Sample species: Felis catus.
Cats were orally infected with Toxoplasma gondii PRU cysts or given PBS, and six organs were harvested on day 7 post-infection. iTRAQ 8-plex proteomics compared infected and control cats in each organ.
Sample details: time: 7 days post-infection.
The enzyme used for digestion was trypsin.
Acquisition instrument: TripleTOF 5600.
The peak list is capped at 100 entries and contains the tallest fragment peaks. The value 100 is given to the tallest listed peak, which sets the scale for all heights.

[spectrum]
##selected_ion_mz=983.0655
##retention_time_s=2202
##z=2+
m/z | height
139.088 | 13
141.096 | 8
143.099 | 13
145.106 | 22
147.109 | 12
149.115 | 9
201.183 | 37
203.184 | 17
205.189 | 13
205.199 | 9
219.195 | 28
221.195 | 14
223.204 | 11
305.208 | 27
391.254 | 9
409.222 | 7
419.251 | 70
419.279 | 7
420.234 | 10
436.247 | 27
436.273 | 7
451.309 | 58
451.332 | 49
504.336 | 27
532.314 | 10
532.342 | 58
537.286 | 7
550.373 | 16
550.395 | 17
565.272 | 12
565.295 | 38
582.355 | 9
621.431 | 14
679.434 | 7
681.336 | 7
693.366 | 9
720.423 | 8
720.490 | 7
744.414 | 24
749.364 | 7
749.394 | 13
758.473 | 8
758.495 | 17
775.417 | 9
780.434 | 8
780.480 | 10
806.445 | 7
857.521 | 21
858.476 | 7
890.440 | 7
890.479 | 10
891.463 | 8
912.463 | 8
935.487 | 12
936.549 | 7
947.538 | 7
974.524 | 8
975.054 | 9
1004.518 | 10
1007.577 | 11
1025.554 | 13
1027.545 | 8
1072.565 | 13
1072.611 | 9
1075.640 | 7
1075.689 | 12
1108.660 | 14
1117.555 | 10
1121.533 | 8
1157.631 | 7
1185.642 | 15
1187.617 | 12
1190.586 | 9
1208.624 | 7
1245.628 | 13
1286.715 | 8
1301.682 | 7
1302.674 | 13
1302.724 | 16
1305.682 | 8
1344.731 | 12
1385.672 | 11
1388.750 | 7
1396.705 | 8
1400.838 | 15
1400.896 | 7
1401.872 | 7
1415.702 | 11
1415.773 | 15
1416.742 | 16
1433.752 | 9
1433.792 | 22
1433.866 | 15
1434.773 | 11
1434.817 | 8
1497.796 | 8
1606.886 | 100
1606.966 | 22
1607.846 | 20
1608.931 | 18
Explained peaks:
550.395	y2
679.434	y3
780.480	y4
1108.660	y7
1433.792	y10
419.251	b1
532.342	b2
744.414	b4
1072.611	b7
1286.715	b9
1415.773	b10
1497.796	b11-NH3
391.254	a1
504.336	a2
Call: [+304.2054]-NLPDITNITEVK[+304.2054]
Chance of being right: 99%
Modifications: an iTRAQ 8-plex tag on the N-terminus and an iTRAQ 8-plex tag on K12; Formula: C73[13C]14H149N21[15N]2O27; Explained intensity: 20%; Bonds covered: 8 of 11; From protein: TP53RK binding protein (TPRKB, A0ABI7XF25); Precursor neutral mass: 1964.116 Da; Residues the ladder does not order: P3-D4, T6-N7, V11-K12